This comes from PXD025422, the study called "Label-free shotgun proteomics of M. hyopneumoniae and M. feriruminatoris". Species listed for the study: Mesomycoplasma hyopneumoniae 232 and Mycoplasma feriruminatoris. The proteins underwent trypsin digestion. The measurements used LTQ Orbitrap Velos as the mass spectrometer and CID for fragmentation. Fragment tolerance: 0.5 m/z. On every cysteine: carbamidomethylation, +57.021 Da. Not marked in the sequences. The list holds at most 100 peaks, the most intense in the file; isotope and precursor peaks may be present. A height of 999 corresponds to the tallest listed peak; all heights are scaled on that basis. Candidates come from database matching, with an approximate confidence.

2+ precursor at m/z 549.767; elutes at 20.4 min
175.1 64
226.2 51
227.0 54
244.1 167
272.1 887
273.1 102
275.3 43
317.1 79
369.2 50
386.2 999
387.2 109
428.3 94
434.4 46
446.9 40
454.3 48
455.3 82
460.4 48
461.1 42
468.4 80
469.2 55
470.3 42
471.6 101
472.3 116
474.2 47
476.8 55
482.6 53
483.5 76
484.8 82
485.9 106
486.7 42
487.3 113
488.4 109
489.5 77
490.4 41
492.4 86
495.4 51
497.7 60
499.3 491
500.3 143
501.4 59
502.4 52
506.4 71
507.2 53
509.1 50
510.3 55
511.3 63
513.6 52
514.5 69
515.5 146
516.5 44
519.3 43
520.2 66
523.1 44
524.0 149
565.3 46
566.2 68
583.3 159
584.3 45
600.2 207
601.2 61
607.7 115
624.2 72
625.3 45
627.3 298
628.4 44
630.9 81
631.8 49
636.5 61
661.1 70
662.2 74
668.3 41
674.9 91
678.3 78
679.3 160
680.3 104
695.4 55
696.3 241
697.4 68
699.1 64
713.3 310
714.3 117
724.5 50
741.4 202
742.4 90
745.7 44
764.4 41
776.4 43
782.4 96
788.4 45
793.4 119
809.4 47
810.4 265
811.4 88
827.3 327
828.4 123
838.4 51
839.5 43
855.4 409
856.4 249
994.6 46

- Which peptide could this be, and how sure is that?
  DQNNQINPR
How sure: 99%

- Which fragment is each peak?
  m/z 175.1: y1
m/z 227.0: b2-NH3
m/z 244.1: b2
m/z 272.1: y2
m/z 369.2: y3-NH3
m/z 386.2: y3
m/z 387.2: y3 isotope
m/z 428.3: y7++
m/z 472.3: b4
m/z 492.4: y8++
m/z 499.3: y4
m/z 500.3: y4 isotope
m/z 583.3: b5-NH3
m/z 584.3: b5-NH3 isotope
m/z 600.2: b5
m/z 601.2: b5 isotope
m/z 627.3: y5
m/z 628.4: y5 isotope
m/z 695.4: b6-H2O
m/z 696.3: b6-NH3
m/z 697.4: b6-NH3 isotope
m/z 713.3: b6
m/z 714.3: b6 isotope
m/z 741.4: y6
m/z 742.4: y6 isotope
m/z 810.4: b7-NH3
m/z 811.4: b7-NH3 isotope
m/z 827.3: b7
m/z 828.4: b7 isotope
m/z 838.4: y7-NH3
m/z 855.4: y7
m/z 856.4: y7 isotope

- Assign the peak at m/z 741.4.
  What appears at m/z 741.4 is y6, namely the last 6 residues (NQINPR), charge 1+.

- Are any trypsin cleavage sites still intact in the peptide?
  None were missed.

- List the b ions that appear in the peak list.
  b2, b4, b5, b6 and b7.

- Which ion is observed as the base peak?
  That's y3 at m/z 386.2, in other words the last 3 residues (NPR), charge 1+.